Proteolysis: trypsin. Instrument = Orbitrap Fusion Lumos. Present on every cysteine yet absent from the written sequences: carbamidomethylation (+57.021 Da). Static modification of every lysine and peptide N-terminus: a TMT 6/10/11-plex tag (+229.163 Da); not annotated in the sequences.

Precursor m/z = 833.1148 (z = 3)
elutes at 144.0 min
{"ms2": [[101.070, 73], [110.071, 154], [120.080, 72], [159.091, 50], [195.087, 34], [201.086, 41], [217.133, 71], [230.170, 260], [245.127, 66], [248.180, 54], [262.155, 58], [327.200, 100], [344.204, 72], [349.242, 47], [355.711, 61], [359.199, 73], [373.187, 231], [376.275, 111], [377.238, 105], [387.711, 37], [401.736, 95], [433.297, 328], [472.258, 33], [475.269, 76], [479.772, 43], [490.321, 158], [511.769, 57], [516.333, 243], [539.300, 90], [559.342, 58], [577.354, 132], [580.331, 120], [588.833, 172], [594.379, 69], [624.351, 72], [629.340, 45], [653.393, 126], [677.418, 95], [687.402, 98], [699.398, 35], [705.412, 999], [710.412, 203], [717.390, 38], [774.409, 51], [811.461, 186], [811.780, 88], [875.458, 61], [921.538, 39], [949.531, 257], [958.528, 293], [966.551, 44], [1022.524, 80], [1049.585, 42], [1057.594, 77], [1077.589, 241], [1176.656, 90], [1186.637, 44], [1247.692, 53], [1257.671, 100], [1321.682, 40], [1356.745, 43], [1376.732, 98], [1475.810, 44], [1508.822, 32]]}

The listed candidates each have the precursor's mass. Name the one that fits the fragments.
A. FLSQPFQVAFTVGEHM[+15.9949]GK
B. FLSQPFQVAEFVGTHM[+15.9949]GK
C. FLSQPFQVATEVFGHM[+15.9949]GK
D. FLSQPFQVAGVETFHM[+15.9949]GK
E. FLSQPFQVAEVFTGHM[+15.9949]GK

E

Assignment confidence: 99%
Annotation:
101.070  Imm-Q
110.071  Imm-H
120.080  Imm-F
195.087  int GH
201.086  int AE
217.133  int PF-CO
230.170  whole tag
245.127  int PF
327.200  y4-CH4SO++
349.242  a1
355.711  y5-CH4SO++
359.199  y4++
373.187  int QPF
376.275  y1
377.238  b1
387.711  y5++
433.297  y2
472.258  int PFQV
479.772  y7-CH4SO++
490.321  b2
511.769  y7++
516.333  y3-CH4SO
559.342  b3-H2O
577.354  b3
580.331  y3
653.393  y4-CH4SO
677.418  a4
687.402  b4-H2O
705.412  b4
710.412  y5-CH4SO
717.390  y4
774.409  y5
811.461  y6-CH4SO
811.780  p-CH4SO+++
875.458  y6
921.538  a6
949.531  b6
958.528  y7-CH4SO
1022.524  y7
1057.594  y8-CH4SO
1077.589  b7
1176.656  b8
1186.637  y9-CH4SO
1247.692  b9
1257.671  y10-CH4SO
1321.682  y10
1356.745  y11-CH4SO
1376.732  b10
1475.810  b11